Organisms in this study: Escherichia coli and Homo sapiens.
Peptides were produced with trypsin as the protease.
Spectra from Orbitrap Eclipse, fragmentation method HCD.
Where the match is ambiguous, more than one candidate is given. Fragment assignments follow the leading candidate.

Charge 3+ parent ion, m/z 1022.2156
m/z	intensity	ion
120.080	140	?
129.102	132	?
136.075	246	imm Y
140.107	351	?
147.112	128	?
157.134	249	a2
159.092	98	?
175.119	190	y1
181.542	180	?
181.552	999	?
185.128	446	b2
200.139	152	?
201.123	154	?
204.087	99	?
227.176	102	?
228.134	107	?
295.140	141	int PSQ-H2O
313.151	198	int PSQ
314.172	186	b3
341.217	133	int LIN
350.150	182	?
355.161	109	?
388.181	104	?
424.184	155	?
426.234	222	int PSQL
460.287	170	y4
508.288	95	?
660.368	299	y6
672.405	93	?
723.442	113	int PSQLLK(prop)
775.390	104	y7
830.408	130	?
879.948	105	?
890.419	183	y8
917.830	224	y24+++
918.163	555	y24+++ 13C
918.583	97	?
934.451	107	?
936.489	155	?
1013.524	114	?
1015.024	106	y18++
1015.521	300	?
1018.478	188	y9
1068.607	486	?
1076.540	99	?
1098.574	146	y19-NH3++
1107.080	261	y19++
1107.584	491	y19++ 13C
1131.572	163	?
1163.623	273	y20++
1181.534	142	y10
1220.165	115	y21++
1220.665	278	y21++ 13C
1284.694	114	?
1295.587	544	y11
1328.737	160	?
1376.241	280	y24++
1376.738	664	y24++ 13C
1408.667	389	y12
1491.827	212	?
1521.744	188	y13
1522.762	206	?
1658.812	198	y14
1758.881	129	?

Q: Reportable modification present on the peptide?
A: Yes. Modification entry: propionylation on K9.

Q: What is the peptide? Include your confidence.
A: LAEPSQLLK(prop)SAIVHLINYQDDAELATR
Estimated confidence: 0.90
Not ruled out: -